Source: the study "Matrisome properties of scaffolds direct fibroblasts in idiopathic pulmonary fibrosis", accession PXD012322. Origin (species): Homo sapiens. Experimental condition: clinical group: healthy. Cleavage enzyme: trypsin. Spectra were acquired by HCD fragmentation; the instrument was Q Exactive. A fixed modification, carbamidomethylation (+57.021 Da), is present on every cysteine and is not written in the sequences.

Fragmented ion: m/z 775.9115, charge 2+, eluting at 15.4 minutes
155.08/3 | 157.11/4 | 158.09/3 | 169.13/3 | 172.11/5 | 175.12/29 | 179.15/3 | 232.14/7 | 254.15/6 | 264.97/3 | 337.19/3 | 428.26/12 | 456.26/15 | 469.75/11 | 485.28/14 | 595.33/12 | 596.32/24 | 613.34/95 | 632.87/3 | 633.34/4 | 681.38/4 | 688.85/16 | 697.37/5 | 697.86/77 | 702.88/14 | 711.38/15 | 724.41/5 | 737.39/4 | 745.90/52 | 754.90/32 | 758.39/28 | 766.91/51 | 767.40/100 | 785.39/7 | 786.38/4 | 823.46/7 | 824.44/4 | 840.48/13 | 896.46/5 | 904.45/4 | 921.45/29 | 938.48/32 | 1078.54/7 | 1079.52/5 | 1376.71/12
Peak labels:
mz,ion
155.08,int(GP)
157.11,y1-H2O+
158.09,y1-NH3+
175.12,y1+
232.14,y2+
254.15,int(GPV)
428.26,y4+
456.26,b4+
469.75,b9++
485.28,y5+
596.32,y6-NH3+
613.34,y6+
688.85,b14++
702.88,y14-NH3++
766.91,precursor-H2O++
767.40,precursor-NH3++
785.39,y8+
823.46,b8+
921.45,b9-NH3+
938.48,b9+
1078.54,y11-NH3+
1376.71,b14+
Call: EGLRGPRGDQGPVGR [99%]
Mods: none
Monoisotopic mass: 1549.8073 Da
Error: +0.7 ppm
Intensity explained: 63%
Bonds covered: 8 of 14
Species: Homo sapiens
Precursor neutral mass: 1549.808 Da